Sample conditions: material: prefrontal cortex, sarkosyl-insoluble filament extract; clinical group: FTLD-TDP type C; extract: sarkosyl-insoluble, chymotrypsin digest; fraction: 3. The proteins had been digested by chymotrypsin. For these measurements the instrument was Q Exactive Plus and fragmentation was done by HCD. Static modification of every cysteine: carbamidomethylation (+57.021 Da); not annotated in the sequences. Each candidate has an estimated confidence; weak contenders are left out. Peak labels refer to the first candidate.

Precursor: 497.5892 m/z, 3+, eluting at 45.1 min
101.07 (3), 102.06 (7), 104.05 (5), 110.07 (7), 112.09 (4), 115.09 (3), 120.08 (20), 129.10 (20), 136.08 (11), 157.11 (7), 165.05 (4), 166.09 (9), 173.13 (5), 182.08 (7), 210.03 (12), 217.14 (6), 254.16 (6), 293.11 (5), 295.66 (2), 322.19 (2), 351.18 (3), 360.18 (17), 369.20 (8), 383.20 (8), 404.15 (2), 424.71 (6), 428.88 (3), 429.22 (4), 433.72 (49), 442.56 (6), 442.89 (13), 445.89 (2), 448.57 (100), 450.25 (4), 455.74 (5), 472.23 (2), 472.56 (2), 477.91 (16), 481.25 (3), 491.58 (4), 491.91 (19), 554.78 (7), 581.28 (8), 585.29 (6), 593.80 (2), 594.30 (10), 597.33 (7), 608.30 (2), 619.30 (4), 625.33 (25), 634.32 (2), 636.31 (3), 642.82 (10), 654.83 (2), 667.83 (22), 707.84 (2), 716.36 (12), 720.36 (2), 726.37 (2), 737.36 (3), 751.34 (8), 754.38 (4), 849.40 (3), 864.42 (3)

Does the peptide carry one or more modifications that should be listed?
Nope.

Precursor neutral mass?
The expression (m/z − 1.00728) × 3 evaluates to 1489.746 Da.

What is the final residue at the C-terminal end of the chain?
That is phenylalanine (F).

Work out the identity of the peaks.
- y(1)+, 166.09
- y(2)+, 322.19
- y(3)+, 450.25
- y(4)+, 581.28
- y(5)++, 369.20
- y(6)++, 433.72
- y(8)++, 554.78
- y(9)++, 619.30
- y(10)++, 667.83
- b(2)+, 254.16
- b(3)+, 383.20
- b(5)+, 625.33
- b(6)+, 754.38
- b(7)++, 455.74
- b(9)++, 585.29
- y(5)-NH3+, 720.36
- y(6)-NH3+, 849.40
- b(5)-NH3+, 608.30
- b(10)-NH3++, 654.83
- a(5)+, 597.33
- a(6)+, 726.37
- p-H2O+++, 491.58
- p-NH3+++, 491.91
- imm(Q), 101.07
- imm(E), 102.06
- imm(M), 104.05
- imm(R-NH3), 112.09
- imm(F), 120.08

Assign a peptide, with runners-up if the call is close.
RPELEERMQRF
P(correct): 0.99

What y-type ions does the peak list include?
y1, y2, y3, y4, y5, y6, y8, y9 and y10.

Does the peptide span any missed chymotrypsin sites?
No cut occurred after L4, so the count is 1.

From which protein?
NADH dehydrogenase [ubiquinone] flavoprotein 1, mitochondrial (NDUFV1, P49821), residues 443 to 453.